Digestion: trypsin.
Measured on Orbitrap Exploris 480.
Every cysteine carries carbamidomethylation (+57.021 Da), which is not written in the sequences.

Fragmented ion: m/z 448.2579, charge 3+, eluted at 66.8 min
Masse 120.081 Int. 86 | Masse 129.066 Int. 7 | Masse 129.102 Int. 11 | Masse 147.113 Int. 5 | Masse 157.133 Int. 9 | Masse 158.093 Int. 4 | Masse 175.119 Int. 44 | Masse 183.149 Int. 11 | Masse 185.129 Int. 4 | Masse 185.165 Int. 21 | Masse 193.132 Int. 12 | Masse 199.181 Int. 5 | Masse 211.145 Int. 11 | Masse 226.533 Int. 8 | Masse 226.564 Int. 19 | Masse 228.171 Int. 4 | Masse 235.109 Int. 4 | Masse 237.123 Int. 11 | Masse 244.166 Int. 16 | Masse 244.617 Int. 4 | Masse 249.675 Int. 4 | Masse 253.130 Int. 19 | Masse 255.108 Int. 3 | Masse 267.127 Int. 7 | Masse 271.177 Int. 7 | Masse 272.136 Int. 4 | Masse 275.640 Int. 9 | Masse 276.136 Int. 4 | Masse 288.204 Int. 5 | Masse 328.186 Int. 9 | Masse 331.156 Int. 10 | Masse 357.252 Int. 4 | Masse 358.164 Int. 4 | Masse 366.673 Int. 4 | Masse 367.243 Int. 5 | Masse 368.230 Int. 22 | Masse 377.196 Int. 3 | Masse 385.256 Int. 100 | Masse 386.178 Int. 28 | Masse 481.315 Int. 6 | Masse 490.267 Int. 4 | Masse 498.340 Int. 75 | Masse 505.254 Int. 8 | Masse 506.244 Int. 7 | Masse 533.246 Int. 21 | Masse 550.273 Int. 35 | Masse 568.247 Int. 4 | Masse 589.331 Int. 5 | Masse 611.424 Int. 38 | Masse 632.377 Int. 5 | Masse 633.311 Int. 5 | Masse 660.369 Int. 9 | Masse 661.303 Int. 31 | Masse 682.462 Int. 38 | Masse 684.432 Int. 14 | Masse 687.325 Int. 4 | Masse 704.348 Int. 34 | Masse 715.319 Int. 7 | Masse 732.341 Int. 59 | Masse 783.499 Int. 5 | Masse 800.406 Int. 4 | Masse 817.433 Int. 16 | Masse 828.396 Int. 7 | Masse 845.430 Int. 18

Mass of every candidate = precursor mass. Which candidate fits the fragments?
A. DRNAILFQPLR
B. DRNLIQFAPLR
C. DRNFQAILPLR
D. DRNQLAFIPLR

C: DRNFQAILPLR.

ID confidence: 0.99
Matched peaks: y1 (175.119), y2 (288.204), y3 (385.256), y3++ (193.132), y4 (498.340), y4++ (249.675), y5 (611.424), y6 (682.462), b2 (272.136), b3 (386.178), b4 (533.246), b4++ (267.127), b5 (661.303), b5++ (331.156), b6 (732.341), b6++ (366.673), b7 (845.430), y1-NH3 (158.093), y2-NH3 (271.177), y3-H2O (367.243), y3-NH3 (368.230), y4-NH3 (481.315), b2-NH3 (255.108), b6-NH3 (715.319), b6-NH3++ (358.164), b7-NH3 (828.396), a4 (505.254), a5 (633.311), a6 (704.348), a7 (817.433), int. AI-CO (157.133), int. LP-CO (183.149), int. AI (185.129), int. LP (211.145), int. FQ (276.136), imm. F (120.081)